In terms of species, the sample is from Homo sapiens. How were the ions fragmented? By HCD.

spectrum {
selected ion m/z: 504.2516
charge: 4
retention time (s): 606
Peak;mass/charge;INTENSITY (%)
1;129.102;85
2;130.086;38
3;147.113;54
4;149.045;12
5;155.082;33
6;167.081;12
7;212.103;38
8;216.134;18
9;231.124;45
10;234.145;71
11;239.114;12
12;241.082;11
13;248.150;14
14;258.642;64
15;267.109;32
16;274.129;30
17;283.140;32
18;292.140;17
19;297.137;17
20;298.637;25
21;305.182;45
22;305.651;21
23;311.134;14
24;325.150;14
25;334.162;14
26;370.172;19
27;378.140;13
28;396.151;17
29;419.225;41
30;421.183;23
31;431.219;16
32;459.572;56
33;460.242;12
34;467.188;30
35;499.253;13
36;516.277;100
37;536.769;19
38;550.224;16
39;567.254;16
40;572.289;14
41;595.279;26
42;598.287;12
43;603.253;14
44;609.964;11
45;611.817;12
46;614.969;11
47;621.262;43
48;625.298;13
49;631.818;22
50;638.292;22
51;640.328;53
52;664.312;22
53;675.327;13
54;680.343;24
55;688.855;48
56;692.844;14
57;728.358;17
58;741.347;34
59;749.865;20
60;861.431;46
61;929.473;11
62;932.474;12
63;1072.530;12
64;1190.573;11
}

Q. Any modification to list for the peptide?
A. Yes - carbamylation on the N-terminus.

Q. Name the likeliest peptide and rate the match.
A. [Carbamyl]-KHEEAPGHRPTTNPNASK [near certain]

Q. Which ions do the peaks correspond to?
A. y1-H2O = 129.10 | y1-NH3 = 130.09 | y1 = 147.11 | int. PG = 155.08 | int. NP = 212.10 | y2-H2O = 216.13 | y2 = 234.15 | int. HE-CO = 239.11 | y5++ = 258.64 | int. HE = 267.11 | int. PNA = 283.14 | b2-NH3 = 292.14 | y3 = 305.18 | b5-NH3++ = 311.13 | int. PNAS = 370.17 | int. HEE-H2O = 378.14 | int. HEE = 396.15 | y4 = 419.23 | b3-NH3 = 421.18 | y13+++ = 459.57 | int. HEEA = 467.19 | y5-NH3 = 499.25 | y5 = 516.28 | b4-NH3 = 550.22 | b4 = 567.25 | y11++ = 611.82 | y17+++ = 614.97 | b5-NH3 = 621.26 | int. PTTNPN = 625.30 | y12-NH3++ = 631.82 | b5 = 638.29 | y12++ = 640.33 | y13-NH3++ = 680.34 | y13++ = 688.86 | b12++ = 692.84 | b13-NH3++ = 741.35 | b13++ = 749.87 | y9 = 929.47